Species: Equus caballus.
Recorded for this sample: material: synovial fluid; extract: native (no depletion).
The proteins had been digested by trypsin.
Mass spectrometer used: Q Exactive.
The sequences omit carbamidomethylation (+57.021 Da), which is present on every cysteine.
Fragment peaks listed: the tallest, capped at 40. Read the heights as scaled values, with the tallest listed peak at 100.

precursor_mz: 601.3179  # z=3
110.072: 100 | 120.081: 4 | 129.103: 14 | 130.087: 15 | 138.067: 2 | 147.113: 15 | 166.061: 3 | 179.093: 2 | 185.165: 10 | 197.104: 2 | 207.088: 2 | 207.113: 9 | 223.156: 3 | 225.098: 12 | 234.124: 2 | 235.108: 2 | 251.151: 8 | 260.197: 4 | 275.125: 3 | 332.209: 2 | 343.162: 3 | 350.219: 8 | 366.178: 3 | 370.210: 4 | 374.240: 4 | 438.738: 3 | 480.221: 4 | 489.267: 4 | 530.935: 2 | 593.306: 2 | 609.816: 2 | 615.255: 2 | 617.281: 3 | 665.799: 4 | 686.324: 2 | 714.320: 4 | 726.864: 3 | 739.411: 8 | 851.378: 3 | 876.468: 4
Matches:
- VLHSFGEGVHHLDNLK, 99%
Modifications: none
Elemental formula: C81H124N24O23
Calculated monoisotopic mass: 1800.9271 Da
Precursor mass error: +2.6 ppm
Explained intensity: 89%
Bond coverage: 8 of 15
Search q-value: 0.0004
Measured neutral mass: 1800.932 Da
Order taken from the database: V1-H3, S4-F5, G6-V9, H11-L12
Identified fragments: 110.072 is H immonium | 120.081 is F immonium | 129.103 is y1-18 | 130.087 is y1-17 | 147.113 is y1 | 185.165 is a2 | 197.104 is internal-HS-28 | 207.088 is internal-HS-18 | 207.113 is internal-SF-28 | 223.156 is internal-LH-28 | 225.098 is internal-HS | 235.108 is internal-SF | 251.151 is internal-LH | 260.197 is y2 | 275.125 is internal-HH | 332.209 is b3-18 | 343.162 is internal-LDN | 350.219 is b3 | 366.178 is internal-HLD | 370.210 is y6(2+) | 374.240 is y3 | 438.738 is y7(2+) | 480.221 is internal-HLDN | 489.267 is y4 | 609.816 is y11(2+) | 726.864 is y13(2+) | 739.411 is y6 | 876.468 is y7